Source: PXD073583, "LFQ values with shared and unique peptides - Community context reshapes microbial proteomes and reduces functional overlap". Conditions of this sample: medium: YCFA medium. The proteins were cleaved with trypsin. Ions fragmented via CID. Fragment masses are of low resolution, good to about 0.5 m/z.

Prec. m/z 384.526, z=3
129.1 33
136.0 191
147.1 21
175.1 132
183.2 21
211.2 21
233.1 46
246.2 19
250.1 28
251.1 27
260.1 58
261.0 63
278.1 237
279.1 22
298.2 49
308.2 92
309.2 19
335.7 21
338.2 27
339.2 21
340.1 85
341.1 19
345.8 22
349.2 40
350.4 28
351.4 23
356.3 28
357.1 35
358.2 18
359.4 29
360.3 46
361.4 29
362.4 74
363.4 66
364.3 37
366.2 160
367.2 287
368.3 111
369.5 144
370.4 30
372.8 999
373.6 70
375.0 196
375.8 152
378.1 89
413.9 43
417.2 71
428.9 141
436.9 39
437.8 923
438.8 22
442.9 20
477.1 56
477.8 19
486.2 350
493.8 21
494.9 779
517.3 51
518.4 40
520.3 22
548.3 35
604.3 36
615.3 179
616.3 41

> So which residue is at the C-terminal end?
The residue is arginine (R).

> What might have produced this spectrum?
YNMKPTGNAR [99%]

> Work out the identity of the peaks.
mz,ion
136.0,Imm-Y
175.1,y1
250.1,a2
278.1,b2
308.2,y6^2
360.3,y3
417.2,y4
428.9,y8-H2O^2
437.8,y8^2
494.9,y9^2
615.3,y6

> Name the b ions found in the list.
b2.